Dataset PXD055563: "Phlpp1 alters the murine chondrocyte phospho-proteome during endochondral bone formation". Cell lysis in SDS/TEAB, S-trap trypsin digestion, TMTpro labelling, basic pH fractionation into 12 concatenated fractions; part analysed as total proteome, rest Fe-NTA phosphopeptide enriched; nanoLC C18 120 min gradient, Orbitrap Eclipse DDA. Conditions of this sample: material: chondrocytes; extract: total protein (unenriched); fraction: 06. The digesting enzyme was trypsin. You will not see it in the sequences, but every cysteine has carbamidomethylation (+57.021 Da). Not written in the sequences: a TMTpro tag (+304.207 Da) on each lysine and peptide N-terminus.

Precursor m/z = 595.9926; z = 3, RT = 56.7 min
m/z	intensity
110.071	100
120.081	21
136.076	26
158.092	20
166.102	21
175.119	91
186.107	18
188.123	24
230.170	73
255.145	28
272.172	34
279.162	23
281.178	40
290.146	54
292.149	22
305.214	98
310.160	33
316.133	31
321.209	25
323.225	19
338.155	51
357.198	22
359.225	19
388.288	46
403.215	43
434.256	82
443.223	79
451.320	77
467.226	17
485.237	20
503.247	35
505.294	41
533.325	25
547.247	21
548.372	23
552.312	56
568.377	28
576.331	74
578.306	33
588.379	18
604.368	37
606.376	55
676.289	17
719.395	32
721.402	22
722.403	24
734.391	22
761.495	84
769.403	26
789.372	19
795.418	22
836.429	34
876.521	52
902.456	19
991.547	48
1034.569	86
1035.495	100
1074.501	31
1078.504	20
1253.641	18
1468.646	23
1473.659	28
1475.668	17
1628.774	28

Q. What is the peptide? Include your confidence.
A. EVFDN(+0.98)DGKPR
Confidence: very high, 99%
Alternative assignments: none close

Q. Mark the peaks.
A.
intact tag 305.214
y1 175.119
y4 761.495
b1 434.256
y5 876.521
y6 991.547
y2 272.172
y2-NH3 255.145
b2 533.325
b4 795.418
immonium F 120.081
y1-NH3 158.092
y8 1253.641

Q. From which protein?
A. Protein phosphatase 3 catalytic subunit alpha (Ppp3ca, P63328), residues 33 to 42.